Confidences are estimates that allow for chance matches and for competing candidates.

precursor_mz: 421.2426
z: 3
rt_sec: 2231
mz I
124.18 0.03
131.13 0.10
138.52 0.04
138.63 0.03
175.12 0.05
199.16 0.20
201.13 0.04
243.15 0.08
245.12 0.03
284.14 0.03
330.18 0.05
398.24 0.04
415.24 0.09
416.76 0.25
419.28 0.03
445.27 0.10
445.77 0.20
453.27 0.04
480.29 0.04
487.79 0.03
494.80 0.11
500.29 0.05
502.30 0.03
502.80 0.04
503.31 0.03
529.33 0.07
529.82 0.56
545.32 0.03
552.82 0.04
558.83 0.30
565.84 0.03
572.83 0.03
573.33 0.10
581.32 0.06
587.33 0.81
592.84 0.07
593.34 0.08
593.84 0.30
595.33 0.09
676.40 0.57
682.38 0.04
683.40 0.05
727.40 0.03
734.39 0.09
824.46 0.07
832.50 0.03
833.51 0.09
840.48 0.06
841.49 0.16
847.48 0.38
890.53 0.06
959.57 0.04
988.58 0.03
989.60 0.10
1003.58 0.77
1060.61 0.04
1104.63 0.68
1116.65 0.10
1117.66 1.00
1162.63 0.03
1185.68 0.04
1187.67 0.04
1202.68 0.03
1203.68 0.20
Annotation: [(175.12, "y1"), (453.27, "y7^2+"), (529.33, "z4"), (676.40, "z5"), (832.50, "z6"), (416.76, "z6^2+"), (445.27, "z7^2+"), (494.80, "z8^2+"), (1116.65, "z9"), (558.83, "z9^2+"), (587.33, "c5"), (734.39, "c6"), (847.48, "c7"), (1003.58, "c8"), (502.30, "c8^2+"), (1104.63, "c9"), (552.82, "c9^2+"), (833.51, "z6+H"), (890.53, "z7+H"), (989.60, "z8+H"), (1117.66, "z9+H"), (415.24, "parent-H2O^3+"), (502.80, "c8^2+ isotope")]
Best candidate: EQVGRFIRTR (0.99)
PTMs: none; Calculated monoisotopic mass: 1260.7051 Da; Error: +0.7 ppm; Explained intensity: 64%; Backbone bonds with an ion: 9 of 9; Protein: Protein phosphatase 1 regulatory subunit 27 (PPP1R27, Q86WC6); Species: Homo sapiens; Precursor neutral mass: 1260.706 Da; Order not shown by the fragments: none

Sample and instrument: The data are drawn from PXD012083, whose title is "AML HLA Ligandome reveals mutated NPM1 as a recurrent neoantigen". Sample source (organism): Homo sapiens. The sample: clinical group: acute myeloid leukemia; extract: HLA-bound peptides (immunoprecipitation). Enzyme field: none; sample not digested. The technique used to fragment the peptides was EThcD.